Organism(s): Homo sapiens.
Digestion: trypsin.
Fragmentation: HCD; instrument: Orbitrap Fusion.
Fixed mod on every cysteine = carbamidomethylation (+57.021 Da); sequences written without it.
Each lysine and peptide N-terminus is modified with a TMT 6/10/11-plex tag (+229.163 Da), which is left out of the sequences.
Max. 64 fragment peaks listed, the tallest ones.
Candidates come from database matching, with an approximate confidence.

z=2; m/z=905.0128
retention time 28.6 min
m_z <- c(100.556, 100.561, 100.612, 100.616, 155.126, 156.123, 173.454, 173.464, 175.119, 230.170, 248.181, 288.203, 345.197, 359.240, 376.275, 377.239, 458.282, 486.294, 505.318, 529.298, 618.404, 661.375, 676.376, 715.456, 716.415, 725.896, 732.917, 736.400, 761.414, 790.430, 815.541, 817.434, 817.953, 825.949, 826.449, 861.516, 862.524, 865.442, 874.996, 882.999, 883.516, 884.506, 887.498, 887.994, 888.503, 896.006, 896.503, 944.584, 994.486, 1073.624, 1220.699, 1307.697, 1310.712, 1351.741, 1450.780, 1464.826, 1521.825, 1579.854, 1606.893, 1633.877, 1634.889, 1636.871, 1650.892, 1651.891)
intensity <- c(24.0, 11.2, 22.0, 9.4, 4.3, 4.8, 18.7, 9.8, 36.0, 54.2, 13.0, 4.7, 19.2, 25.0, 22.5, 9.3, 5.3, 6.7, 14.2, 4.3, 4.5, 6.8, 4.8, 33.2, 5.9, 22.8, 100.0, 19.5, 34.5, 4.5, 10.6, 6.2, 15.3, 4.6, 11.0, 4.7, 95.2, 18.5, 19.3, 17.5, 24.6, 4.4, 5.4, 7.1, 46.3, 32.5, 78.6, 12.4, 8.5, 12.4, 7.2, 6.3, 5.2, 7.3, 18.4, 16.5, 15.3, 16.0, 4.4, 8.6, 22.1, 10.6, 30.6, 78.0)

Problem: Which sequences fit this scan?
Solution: DLKEEFTEALR
Est. probability: 0.99

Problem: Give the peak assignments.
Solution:
175.119,y1
230.170,cleaved tag
288.203,y2
345.197,b1
359.240,y3
458.282,b2
661.375,b7²⁺
676.376,y9²⁺
725.896,b8²⁺
732.917,y10²⁺
736.400,y6
761.414,b9²⁺
815.541,b3
817.953,b10²⁺
865.442,y7
896.006,prec-H2O²⁺
896.503,prec-NH3²⁺
944.584,b4
994.486,y8
1073.624,b5
1220.699,b6
1351.741,y9
1450.780,b8
1464.826,y10
1521.825,b9